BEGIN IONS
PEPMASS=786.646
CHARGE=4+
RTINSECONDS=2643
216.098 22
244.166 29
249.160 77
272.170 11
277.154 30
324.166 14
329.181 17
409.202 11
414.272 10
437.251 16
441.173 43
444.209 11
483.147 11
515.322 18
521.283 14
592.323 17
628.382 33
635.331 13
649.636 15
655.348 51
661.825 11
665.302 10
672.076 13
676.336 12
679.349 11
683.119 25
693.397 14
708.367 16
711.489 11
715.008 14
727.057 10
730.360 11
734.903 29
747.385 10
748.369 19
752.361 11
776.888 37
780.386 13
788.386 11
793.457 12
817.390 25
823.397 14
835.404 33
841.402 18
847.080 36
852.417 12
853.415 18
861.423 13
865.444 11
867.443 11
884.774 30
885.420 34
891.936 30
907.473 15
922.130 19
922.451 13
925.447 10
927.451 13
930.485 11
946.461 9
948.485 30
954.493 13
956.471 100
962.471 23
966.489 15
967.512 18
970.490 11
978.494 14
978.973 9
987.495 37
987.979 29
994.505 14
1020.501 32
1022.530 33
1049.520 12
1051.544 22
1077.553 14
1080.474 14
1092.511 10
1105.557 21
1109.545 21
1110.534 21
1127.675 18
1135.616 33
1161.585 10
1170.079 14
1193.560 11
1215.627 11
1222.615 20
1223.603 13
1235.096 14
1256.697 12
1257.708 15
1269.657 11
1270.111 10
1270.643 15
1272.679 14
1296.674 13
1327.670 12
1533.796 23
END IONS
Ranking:
* YLSQLAEEGLKETEGADSPRPEDSGIVPR (confidence 99%)
PTMs: none | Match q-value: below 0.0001 | Protein: RNA-binding protein 20 (RBM20, Q5T481) | Residues whose order the peaks leave open: Y1-L2, G9-L10, A16-D17, S18-D23, S24-V27, P28-R29
What each peak is: 272.17 = y2 | 628.38 = y6 | 655.35 = y12(2+) | 748.37 = y14(2+) | 776.89 = y15(2+) | 841.40 = y16(2+) | 891.94 = y17(2+) | 956.47 = y18(2+) | 1020.50 = y19(2+) | 1105.56 = y21(2+) | 1170.08 = y22(2+) | 780.39 = y22(3+) | 823.40 = y23(3+) | 1270.11 = y24(2+) | 847.08 = y24(3+) | 884.77 = y25(3+) | 927.45 = y26(3+) | 277.15 = b2 | 1161.59 = y22-NH3(2+) | 788.39 = b7-NH3 | 1215.63 = b11-NH3 | 249.16 = a2 | 329.18 = internal-LSQ

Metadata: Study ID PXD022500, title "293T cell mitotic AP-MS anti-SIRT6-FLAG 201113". The sample was taken from Homo sapiens. Experimental condition: strain: HEK293T; material: cells; treatment: paclitaxel (mitotic arrest); time: mitosis; medium: DMEM with 10% fetal bovine serum; extract: anti-FLAG immunoprecipitation, in-gel digest. Proteolysis: trypsin. The spectra come from Q Exactive HF, and fragmentation was by HCD.